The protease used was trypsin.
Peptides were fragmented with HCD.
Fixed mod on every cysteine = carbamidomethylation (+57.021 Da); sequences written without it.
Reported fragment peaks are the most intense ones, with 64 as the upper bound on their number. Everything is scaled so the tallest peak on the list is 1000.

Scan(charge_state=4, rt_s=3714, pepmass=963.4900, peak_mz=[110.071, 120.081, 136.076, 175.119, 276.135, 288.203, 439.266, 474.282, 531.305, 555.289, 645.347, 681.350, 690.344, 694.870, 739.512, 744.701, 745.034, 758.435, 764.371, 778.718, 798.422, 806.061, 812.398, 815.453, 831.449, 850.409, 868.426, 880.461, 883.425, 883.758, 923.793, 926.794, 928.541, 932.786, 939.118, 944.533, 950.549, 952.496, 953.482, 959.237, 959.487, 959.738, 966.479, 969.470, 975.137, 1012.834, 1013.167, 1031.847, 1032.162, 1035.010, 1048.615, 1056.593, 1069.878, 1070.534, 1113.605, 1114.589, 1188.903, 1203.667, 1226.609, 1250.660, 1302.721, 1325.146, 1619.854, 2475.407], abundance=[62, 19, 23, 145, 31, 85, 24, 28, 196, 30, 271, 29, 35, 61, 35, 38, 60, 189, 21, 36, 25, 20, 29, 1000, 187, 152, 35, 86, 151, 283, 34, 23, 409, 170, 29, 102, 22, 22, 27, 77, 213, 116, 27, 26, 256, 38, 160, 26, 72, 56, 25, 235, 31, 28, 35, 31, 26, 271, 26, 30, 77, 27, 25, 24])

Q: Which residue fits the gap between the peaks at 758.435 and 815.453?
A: The distance between the peaks is 57.018, which fits the residue mass of glycine (G), 57.021.

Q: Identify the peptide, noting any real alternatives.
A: TYRLFAVVYHHGNSATGGHYTTDVFQIGLNGWLR - 0.90

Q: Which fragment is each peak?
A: 110.071 [Imm-H] | 120.081 [Imm-F] | 136.076 [Imm-Y] | 175.119 [y1] | 276.135 [internal FQ] | 288.203 [y2] | 474.282 [y3] | 531.305 [y4] | 645.347 [y5] | 690.344 [b19³⁺] | 744.701 [b20³⁺] | 745.034 [b20³⁺+i] | 758.435 [y6] | 798.422 [y7-NH3] | 815.453 [y7] | 850.409 [b23³⁺] | 883.425 [b24³⁺] | 883.758 [b24³⁺+i] | 928.541 [y8] | 950.549 [b8] | 959.237 [parent-NH3⁴⁺] | 959.487 [parent-NH3⁴⁺+i] | 959.738 [parent-NH3⁴⁺+2i] | 966.479 [b18²⁺] | 975.137 [b26³⁺] | 1012.834 [b27³⁺] | 1031.847 [b28³⁺] | 1035.010 [b19²⁺] | 1056.593 [y9] | 1113.605 [b9] | 1203.667 [y10] | 1250.660 [b10] | 1302.721 [y11] | 1619.854 [y14]

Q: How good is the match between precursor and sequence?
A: m/z calculated: 963.4855. Resulting error: +4.7 ppm.

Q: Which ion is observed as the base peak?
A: That's y7 at m/z 815.453, in other words the last 7 residues (GLNGWLR), charge 1+.